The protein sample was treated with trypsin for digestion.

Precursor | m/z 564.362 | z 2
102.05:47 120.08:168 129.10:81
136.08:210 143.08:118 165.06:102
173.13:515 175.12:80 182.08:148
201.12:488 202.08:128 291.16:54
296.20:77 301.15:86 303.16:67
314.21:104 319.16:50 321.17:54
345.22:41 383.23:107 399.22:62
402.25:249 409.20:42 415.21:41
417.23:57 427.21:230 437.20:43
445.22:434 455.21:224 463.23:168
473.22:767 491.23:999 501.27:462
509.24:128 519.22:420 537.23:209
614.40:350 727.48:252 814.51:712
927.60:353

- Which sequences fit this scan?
  SLLSLLVGVAR - very high

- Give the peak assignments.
  173.13 a2, 175.12 y1, 201.12 b2, 296.20 b3-H2O, 314.21 b3, 345.22 y3, 383.23 b4-H2O, 402.25 y4, 614.40 y6, 727.48 y7, 814.51 y8, 927.60 y9